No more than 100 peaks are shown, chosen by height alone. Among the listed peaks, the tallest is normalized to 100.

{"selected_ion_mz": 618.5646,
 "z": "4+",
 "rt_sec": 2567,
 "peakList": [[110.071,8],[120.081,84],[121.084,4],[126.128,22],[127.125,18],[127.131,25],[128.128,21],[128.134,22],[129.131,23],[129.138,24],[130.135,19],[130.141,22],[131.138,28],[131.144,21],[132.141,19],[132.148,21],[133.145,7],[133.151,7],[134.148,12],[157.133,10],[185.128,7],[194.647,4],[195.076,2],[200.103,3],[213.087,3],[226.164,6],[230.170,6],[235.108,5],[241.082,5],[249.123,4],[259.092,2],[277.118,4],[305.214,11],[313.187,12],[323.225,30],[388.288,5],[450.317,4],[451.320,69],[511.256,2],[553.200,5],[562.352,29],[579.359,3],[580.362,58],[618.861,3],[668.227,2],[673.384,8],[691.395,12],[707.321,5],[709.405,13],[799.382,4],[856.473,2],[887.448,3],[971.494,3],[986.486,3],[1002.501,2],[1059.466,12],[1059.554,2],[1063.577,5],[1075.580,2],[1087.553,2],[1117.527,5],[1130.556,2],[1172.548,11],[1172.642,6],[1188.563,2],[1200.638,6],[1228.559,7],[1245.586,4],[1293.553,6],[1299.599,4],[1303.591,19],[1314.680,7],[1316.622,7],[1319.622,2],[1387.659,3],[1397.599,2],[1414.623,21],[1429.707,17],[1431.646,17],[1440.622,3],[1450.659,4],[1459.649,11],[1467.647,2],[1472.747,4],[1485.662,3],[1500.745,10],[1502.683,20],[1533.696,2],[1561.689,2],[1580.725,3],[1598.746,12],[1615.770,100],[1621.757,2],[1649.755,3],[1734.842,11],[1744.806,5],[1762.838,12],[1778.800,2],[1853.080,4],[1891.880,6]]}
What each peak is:
451.32: y1
226.16: y1²⁺
580.36: y2
709.41: y3
856.47: y4
971.49: y5
1063.58: b7
1200.64: b8
1314.68: b9
1429.71: b10
1500.75: b11
1615.77: b12
1762.84: b13
1891.88: b14
562.35: y2-H2O
691.40: y3-H2O
1598.75: b12-NH3
799.38: b12-H2O²⁺
1172.64: a8
1472.75: a11
1734.84: a13
200.10: int. AQ
241.08: int. EE-H2O
249.12: int. FE-CO
259.09: int. EE
277.12: int. FE
110.07: Imm-H
120.08: Imm-F
305.21: cleaved tag
126.13: reporter ion
127.13: reporter ion
127.13: reporter ion
128.13: reporter ion
128.13: reporter ion
129.13: reporter ion
129.14: reporter ion
130.14: reporter ion
130.14: reporter ion
131.14: reporter ion
131.14: reporter ion
132.14: reporter ion
132.15: reporter ion
133.15: reporter ion
133.15: reporter ion
134.15: reporter ion
121.08: Imm-F isotope
Peptide: [+304.2071]-LAQMISDHNDADFEEK[+304.2071] - confident
Chemical formula: C94[13C]14H169N23[15N]4O36S; Calculated monoisotopic mass: 2470.2295 Da; Precursor error: -0.1 ppm; Intensity explained: 72%; Bond coverage: 9 of 15; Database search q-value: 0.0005; Protein: Ubiquitin associated protein 2-like (Ubap2l, A0A8I5ZUK2); Location: 38-53; Neutral mass: 2470.229 Da

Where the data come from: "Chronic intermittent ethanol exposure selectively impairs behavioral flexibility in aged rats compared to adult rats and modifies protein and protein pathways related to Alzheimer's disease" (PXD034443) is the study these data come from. Source species: Rattus norvegicus. Experimental condition: material: hippocampus; time: young adult (8 weeks old at start); tmt mix: ethanol gavage and water gavage rats; fraction: 20. Protease: trypsin. What were the spectra measured on? Q Exactive HF.